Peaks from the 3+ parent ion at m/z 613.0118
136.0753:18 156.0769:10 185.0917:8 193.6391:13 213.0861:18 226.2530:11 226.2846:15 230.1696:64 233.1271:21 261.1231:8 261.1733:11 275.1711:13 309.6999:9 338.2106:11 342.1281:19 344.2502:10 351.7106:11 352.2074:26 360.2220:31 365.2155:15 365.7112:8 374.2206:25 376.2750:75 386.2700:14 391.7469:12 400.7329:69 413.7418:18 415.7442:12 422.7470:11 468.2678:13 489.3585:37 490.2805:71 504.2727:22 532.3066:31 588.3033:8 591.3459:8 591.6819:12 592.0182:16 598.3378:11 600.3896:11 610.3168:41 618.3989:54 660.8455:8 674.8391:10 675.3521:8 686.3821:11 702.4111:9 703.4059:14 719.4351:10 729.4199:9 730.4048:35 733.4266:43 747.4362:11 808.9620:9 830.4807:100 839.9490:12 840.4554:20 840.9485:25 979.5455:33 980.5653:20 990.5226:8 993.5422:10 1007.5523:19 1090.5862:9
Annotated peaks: y1 +K(tmt) at 376.2750, y2 +L at 489.3585, y3 +E at 618.3989, y4 +D at 733.4266, y5 +P at 830.4807, y5^2 at 415.7442, y6 +Y at 993.5422, y7 +P at 1090.5862, b1 +(tmt)-R at 386.2700, b1^2 at 193.6391, b2^2 +Y at 275.1711, b4 +PT at 747.4362, b4^2 at 374.2206, b5^2 +P at 422.7470, b6 +Y at 1007.5523, b6^2 at 504.2727, b8^2 +PD at 610.3168, b9^2 +E at 674.8391, y3-H2O at 600.3896, b2-NH3 at 532.3066, b4-H2O at 729.4199, b4-NH3 at 730.4048, b4-H2O^2 at 365.2155, b4-NH3^2 at 365.7112, b5-H2O^2 at 413.7418, b6-NH3 at 990.5226, a4 at 719.4351, int. PD-CO at 185.0917, int. PD at 213.0861, int. YP-CO at 233.1271, int. YP at 261.1231, int. PDE at 342.1281, immonium Y at 136.0753, tag ion at 230.1696
Sequence: (tmt)-RYPTPYPDELK(tmt)
P(correct): 99%
Molecular formula: C80[13C]8H135N17[15N]2O23 | Monoisotopic mass: 1836.0187 Da | Share of listed intensity explained: 61% | Backbone bonds with an ion: 9 of 10 | Source protein: Erbin (ERBIN, Q96RT1) | Organism: Homo sapiens | Neutral mass: 1836.014 Da | Order taken from the database: P3-T4

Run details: Organism: Homo sapiens. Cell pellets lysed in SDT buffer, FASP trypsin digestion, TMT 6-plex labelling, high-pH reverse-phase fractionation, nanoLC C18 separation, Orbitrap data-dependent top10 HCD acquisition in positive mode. Sample details: strain: SaOS-2; material: osteosarcoma cells; tmt mix: MST4 overexpression and empty vector control, three replicates each. Peptides were produced with trypsin as the protease. The peptide ions were fragmented by HCD; the mass spectrometer was Orbitrap Fusion.